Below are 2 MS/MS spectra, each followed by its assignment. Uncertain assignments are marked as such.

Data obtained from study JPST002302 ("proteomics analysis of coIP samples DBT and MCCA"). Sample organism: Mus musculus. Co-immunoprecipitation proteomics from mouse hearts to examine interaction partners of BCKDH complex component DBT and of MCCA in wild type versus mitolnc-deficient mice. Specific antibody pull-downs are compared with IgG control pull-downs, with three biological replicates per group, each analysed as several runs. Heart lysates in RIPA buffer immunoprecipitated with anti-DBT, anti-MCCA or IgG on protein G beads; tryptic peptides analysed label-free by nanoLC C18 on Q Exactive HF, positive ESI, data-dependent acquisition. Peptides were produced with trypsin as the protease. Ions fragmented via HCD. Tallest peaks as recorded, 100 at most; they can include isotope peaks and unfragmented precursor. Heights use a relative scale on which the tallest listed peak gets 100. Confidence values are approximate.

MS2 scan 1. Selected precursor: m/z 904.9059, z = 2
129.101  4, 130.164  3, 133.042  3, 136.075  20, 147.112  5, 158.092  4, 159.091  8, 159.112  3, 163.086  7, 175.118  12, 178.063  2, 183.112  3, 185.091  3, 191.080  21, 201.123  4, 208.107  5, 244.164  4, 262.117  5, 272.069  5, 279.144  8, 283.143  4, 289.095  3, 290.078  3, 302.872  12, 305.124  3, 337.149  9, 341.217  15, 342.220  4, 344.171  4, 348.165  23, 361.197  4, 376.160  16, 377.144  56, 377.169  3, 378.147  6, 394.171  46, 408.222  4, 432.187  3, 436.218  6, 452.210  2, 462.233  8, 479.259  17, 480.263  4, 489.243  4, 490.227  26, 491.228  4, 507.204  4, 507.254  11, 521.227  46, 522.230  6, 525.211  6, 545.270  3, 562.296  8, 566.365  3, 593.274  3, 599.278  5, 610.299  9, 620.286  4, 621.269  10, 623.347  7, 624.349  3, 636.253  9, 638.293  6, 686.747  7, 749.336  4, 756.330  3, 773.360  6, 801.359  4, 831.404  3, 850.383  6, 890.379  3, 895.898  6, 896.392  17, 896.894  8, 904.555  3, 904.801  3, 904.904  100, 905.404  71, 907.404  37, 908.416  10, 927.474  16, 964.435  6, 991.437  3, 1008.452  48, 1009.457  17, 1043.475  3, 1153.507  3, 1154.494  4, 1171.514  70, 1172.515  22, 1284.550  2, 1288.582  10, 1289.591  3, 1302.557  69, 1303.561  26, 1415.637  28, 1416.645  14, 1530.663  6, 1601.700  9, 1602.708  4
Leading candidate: no confident match

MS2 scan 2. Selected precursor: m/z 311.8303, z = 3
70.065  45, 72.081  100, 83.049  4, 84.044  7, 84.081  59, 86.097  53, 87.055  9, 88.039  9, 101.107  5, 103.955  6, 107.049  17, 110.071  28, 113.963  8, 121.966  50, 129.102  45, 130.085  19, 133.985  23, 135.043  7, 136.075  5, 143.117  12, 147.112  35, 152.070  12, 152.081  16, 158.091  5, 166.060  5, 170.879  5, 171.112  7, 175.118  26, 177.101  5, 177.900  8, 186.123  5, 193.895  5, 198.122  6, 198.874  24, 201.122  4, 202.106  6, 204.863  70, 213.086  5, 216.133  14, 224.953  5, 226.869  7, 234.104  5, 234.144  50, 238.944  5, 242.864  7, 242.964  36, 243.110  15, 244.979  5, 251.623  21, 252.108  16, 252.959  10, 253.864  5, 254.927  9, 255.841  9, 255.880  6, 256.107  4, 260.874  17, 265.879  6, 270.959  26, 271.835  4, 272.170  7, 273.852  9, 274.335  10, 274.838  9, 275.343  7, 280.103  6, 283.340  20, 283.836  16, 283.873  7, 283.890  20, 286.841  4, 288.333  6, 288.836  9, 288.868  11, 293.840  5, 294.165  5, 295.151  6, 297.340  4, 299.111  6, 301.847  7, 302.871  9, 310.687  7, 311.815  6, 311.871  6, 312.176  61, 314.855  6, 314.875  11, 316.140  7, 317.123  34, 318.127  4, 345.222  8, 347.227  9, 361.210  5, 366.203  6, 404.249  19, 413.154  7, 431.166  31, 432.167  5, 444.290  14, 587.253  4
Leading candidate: YH(ox)NVGLSK
Conf.: 75%
Fragment annotation:
147.112 y1
234.144 y2
347.227 y3
404.249 y4
317.123 b2
431.166 b3
587.253 b5
129.102 y1-18
130.085 y1-17
216.133 y2-18
299.111 b2-18
413.154 b3-18
72.081 V immonium
84.081 K-17 immonium
86.097 L/I immonium
87.055 N immonium
101.107 K immonium
110.071 H immonium
136.075 Y immonium
318.127 b2+i
432.167 b3+i